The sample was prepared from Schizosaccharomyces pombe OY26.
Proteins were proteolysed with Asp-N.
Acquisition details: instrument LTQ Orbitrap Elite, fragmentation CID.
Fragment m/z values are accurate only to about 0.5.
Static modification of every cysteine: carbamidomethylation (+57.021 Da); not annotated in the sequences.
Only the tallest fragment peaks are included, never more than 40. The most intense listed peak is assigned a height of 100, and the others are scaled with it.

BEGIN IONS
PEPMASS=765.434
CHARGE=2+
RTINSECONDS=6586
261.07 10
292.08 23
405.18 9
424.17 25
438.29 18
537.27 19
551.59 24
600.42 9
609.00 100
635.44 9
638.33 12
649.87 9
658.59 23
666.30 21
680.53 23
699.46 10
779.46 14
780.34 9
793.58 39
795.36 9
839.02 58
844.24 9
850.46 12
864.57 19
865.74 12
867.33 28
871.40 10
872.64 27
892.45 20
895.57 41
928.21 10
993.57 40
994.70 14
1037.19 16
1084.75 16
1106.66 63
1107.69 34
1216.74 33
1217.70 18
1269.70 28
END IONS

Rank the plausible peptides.
DVVPKVLLEIYQN
Posterior probability: 99%
Also possible: none

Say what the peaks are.
609.00 (y10++) | 1106.66 (b10+) | 993.57 (b9+) | 1107.69 (b10+ isotope) | 1216.74 (y10+) | 1269.70 (b11+) | 424.17 (y3+) | 658.59 (y11++) | 666.30 (y5+) | 892.45 (y7+) | 537.27 (y4+) | 864.57 (b8+) | 1217.70 (y10+ isotope) | 994.70 (b9+ isotope) | 779.46 (y6+) | 638.33 (b6+) | 865.74 (b8+ isotope) | 261.07 (y2+) | 635.44 (b11++) | 780.34 (y6+ isotope)

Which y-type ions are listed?
y2, y3, y4, y5, y6, y7, y10 and y11.